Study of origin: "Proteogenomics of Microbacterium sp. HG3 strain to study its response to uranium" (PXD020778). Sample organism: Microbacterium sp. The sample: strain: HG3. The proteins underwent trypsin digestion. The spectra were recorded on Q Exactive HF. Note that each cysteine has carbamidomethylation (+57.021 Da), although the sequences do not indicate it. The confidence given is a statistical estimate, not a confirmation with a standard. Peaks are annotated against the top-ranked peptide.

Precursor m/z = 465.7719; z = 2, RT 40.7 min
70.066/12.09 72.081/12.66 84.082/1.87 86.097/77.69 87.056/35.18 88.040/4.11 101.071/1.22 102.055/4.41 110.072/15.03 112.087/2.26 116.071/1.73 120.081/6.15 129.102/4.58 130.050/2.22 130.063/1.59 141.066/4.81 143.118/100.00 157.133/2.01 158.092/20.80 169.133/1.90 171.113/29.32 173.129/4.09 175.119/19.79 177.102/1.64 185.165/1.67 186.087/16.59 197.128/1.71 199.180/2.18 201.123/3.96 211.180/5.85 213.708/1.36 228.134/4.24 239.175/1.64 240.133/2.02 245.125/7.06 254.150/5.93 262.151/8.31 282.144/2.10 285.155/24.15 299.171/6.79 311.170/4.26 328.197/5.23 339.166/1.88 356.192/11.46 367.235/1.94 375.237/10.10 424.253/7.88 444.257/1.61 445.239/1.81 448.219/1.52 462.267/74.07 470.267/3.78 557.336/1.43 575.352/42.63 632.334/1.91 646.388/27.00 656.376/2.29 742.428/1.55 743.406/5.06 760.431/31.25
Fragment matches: 175.119: y1 +R, 262.151: y2 +S, 375.237: y3 +L, 462.267: y4 +S, 575.352: y5 +I, 646.388: y6 +A, 760.431: y7 +N, 171.113: b2 +GL, 285.155: b3 +N, 356.192: b4 +A, 158.092: y1-NH3, 245.125: y2-NH3, 444.257: y4-H2O, 445.239: y4-NH3, 557.336: y5-H2O, 742.428: y7-H2O, 743.406: y7-NH3, 339.166: b4-NH3, 143.118: a2, 328.197: a4, 173.129: internal IS-CO, 186.087: internal NA, 201.123: internal IS, 228.134: internal LN, 299.171: internal LNA, 86.097: imm L/I, 87.056: imm N, 112.087: imm R-NH3
Assignment: GLNAISLSR - secure, 99%
Formula: C39H71N13O13; Theoretical neutral mass: 929.5294 Da; Bond coverage: 7 of 8; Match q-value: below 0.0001; Order not shown by the fragments: G1-L2